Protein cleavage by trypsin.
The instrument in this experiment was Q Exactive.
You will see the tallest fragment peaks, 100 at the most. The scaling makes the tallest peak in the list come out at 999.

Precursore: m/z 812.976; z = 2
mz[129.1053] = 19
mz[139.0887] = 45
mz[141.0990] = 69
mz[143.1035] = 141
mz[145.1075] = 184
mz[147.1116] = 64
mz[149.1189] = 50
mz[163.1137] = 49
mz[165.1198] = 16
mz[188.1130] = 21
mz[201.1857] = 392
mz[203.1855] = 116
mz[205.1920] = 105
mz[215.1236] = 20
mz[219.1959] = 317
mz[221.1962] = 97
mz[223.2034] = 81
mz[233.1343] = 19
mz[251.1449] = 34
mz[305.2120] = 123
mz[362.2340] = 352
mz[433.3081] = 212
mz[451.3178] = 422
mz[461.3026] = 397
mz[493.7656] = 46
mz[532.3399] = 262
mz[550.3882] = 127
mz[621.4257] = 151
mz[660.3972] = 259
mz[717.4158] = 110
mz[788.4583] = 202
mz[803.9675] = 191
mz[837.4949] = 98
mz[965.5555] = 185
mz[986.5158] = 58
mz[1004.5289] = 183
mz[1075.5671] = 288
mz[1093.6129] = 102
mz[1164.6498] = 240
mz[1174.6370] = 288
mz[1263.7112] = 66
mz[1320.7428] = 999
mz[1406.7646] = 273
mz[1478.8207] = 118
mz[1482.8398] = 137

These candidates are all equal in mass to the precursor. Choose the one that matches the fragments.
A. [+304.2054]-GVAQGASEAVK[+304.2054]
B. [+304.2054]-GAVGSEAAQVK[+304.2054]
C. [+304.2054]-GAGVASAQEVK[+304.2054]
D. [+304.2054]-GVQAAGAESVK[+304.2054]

Answer: A

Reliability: confident
Identified fragments: 305.2120 (intact tag), 362.2340 (b(1)), 433.3081 (a(2)), 451.3178 (y(1)), 461.3026 (b(2)), 532.3399 (b(3)), 550.3882 (y(2)), 621.4257 (y(3)), 660.3972 (b(4)), 717.4158 (b(5)), 788.4583 (b(6)), 803.9675 (precursor-H2O²⁺), 837.4949 (y(5)), 965.5555 (y(7)), 986.5158 (b(8)-H2O), 1004.5289 (b(8)), 1075.5671 (b(9)), 1093.6129 (y(8)), 1164.6498 (y(9)), 1174.6370 (b(10)), 1263.7112 (y(10))